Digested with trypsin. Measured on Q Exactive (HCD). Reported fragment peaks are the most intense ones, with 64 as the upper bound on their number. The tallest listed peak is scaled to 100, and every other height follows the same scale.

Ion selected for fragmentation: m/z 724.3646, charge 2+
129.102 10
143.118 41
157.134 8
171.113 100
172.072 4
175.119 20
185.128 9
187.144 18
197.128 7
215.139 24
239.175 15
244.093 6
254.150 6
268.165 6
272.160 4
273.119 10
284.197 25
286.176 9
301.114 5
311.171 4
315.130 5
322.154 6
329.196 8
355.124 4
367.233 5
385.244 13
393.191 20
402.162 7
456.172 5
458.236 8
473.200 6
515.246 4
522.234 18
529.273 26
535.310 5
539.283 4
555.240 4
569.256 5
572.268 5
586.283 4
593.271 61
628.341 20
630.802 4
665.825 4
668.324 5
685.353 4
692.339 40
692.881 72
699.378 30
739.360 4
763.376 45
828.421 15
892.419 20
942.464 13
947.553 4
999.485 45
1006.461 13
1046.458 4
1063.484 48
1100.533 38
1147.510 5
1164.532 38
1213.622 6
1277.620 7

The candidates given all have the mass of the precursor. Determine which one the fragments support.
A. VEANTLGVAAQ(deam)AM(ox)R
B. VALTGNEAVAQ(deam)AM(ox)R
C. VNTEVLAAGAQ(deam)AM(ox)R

Choice B (VALTGNEAVAQ(deam)AM(ox)R).

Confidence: 99%
Annotated peaks: [(175.119, "y(1)"), (322.154, "y(2)"), (393.191, "y(3)"), (522.234, "y(4)"), (593.271, "y(5)"), (692.339, "y(6)"), (763.376, "y(7)"), (892.419, "y(8)"), (1006.461, "y(9)"), (1063.484, "y(10)"), (1164.532, "y(11)"), (1277.620, "y(12)"), (171.113, "b(2)"), (284.197, "b(3)"), (385.244, "b(4)"), (685.353, "b(7)"), (458.236, "y(4)-CH4SO"), (529.273, "y(5)-CH4SO"), (628.341, "y(6)-CH4SO"), (699.378, "y(7)-CH4SO"), (828.421, "y(8)-CH4SO"), (942.464, "y(9)-CH4SO"), (999.485, "y(10)-CH4SO"), (1046.458, "y(10)-NH3"), (1100.533, "y(11)-CH4SO"), (1147.510, "y(11)-NH3"), (1213.622, "y(12)-CH4SO"), (630.802, "y(12)-NH3^2"), (665.825, "y(13)-H2O^2"), (367.233, "b(4)-H2O"), (539.283, "b(6)-NH3"), (668.324, "b(7)-NH3"), (739.360, "b(8)-NH3"), (143.118, "a(2)"), (157.134, "internal-AL-CO"), (172.072, "internal-GN"), (185.128, "internal-AL"), (187.144, "internal-LT-CO"), (197.128, "internal-LT-H2O"), (215.139, "internal-LT"), (244.093, "internal-NE"), (254.150, "internal-LTG-H2O"), (268.165, "internal-ALT-H2O"), (272.160, "internal-LTG"), (273.119, "internal-TGN"), (286.176, "internal-ALT"), (301.114, "internal-GNE"), (315.130, "internal-NEA"), (402.162, "internal-TGNE")]